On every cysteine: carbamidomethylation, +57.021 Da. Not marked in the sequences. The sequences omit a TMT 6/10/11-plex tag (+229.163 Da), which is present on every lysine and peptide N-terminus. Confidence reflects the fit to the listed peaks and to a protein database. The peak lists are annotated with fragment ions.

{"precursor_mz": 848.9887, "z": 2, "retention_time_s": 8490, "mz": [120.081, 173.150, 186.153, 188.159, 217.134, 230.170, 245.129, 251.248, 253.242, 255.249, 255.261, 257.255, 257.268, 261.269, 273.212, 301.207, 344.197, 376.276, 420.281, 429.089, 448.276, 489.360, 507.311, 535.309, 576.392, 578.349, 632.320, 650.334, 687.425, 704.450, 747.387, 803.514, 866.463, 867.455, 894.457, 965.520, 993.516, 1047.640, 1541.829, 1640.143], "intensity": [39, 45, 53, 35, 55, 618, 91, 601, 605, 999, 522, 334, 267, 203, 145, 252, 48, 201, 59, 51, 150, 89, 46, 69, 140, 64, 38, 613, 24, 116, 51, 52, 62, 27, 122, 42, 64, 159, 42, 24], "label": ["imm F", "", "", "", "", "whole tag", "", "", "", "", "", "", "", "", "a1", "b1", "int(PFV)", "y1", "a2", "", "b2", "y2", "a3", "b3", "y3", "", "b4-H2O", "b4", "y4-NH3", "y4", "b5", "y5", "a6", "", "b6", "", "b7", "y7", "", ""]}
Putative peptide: AFSDPFVQSLK
Reliability: firm
Modified residues: only the fixed ones
Chemical formula: C74[13C]8H127N15[15N]2O21
Calculated monoisotopic mass: 1695.9602 Da
Explained intensity: 44%
Bond coverage: 10 of 10
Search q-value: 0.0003
Organism: Cyprinodon variegatus
Measured neutral mass: 1695.963 Da
Residues the ladder does not order: none

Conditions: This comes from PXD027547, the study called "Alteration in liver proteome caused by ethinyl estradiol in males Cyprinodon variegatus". Biological source: Cyprinodon variegatus. Protease used: trypsin. Measured on LTQ Orbitrap Elite.